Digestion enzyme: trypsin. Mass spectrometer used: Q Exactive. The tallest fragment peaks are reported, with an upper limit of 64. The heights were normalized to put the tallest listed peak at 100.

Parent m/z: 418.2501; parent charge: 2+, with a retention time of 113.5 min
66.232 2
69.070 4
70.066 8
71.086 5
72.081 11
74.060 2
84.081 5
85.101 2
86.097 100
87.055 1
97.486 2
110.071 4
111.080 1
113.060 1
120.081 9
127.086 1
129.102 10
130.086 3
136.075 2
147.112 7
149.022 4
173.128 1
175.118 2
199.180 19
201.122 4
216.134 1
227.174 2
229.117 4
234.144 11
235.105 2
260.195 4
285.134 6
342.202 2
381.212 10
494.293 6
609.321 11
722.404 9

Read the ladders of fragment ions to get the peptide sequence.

Neutral mass 834.486 Da (precursor m/z 418.2501, 2+).

y-ion ladder, read starting at the C-terminus, from H2O plus a proton (19.018):
y1 147.112: +128.094 = K
y2 234.144: +87.032 = S
y3 381.212: +147.068 = F
y4 494.293: +113.081 = L/I
y5 609.321: +115.028 = D
y6 722.404: +113.083 = L/I
Gap between the last y ion and the whole peptide (MH+): 113.09 = L/I

The b series goes from the N-terminus, and its starting value is a proton (1.007):
b2 227.174: +226.167 = a gap consistent with L/I + L/I
b3 342.202: +115.028 = D

The match is the peptide ILDIFSK. Its calculated mass is 834.485 Da. The mass differences alone cannot distinguish L from I.

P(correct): 0.99
Ion assignments:
ion	m/z
immonium K-NH3	84.08
immonium L/I	86.10
immonium F	120.08
y(1)-H2O	129.10
y(1)-NH3	130.09
y(1)	147.11
a(2)	199.18
int. LD-CO	201.12
y(2)-H2O	216.13
b(2)	227.17
int. LD	229.12
y(2)	234.14
int. FS	235.11
b(3)	342.20
y(3)	381.21
y(4)	494.29
y(5)	609.32
y(6)	722.40